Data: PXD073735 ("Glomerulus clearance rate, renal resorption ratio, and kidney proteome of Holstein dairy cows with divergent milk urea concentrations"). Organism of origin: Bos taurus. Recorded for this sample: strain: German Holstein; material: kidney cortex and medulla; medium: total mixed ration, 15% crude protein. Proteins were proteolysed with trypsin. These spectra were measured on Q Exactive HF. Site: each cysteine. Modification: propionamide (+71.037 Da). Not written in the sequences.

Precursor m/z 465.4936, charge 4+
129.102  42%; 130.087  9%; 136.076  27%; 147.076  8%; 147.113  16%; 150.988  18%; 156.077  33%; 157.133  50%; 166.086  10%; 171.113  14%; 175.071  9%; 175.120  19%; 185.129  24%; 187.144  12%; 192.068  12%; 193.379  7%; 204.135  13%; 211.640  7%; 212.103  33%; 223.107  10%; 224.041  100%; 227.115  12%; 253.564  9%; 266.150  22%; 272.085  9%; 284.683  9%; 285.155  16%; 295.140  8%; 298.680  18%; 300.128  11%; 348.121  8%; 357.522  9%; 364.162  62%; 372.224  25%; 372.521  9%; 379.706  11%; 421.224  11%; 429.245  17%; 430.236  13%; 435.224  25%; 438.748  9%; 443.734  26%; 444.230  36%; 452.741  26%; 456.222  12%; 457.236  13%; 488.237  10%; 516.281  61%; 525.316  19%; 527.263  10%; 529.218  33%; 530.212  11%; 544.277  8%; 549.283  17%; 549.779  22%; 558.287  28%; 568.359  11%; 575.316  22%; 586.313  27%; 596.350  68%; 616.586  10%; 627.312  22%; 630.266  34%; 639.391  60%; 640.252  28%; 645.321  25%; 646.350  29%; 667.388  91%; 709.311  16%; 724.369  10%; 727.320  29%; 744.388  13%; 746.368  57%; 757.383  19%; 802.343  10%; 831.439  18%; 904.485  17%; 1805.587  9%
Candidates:
1. QGHRPLSQPNVESGPAGK (prob. 90%)
PTMs: none
Molecular formula: C78H127N27O26
Share of listed intensity explained: 23%
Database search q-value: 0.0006
Protein: Paralemmin 3 (PALM3, A0A3Q1LZW1)
Interpreted peaks:
y1: 147.11
y2: 204.14
y4: 372.22
y5: 429.25
y6: 516.28
y7: 645.32
y8: 744.39
b8^2+: 452.74
b10^2+: 558.29
y1-H2O: 129.10
y1-NH3: 130.09
y7-H2O: 627.31
b7-H2O^2+: 379.71
b8-H2O^2+: 443.73
b8-NH3^2+: 444.23
b10-H2O^2+: 549.28
b10-NH3^2+: 549.78